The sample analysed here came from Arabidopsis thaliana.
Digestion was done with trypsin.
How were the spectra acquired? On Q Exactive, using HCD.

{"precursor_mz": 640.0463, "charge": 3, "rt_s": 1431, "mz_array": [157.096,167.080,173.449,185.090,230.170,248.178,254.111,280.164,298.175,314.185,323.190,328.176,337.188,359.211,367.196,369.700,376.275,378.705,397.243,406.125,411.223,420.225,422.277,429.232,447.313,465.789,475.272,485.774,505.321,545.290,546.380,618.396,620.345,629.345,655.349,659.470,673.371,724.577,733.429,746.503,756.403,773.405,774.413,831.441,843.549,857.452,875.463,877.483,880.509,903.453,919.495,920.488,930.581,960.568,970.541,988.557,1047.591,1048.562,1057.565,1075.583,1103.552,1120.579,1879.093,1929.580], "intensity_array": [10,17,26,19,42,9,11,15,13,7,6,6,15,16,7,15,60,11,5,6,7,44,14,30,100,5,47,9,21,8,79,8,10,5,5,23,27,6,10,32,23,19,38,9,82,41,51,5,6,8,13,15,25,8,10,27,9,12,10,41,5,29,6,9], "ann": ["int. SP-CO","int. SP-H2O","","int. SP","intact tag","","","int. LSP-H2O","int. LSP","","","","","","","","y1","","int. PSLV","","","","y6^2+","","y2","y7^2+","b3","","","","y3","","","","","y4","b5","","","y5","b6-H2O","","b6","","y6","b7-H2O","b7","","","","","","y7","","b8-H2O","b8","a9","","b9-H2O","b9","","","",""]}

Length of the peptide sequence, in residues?
Peptide length = 15 residues.

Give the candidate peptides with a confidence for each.
1. [TMT6plex]-SGTPTTTLSPSLVAK[TMT6plex], probability 0.99

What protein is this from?
Protein TIC 22, chloroplastic (TIC22, Q9SZB2), residues 63 to 77.

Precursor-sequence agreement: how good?
That is an error of -0.9 ppm, since the calculated m/z is 640.0469.

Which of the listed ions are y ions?
y1, y2, y3, y4, y5, y6 and y7.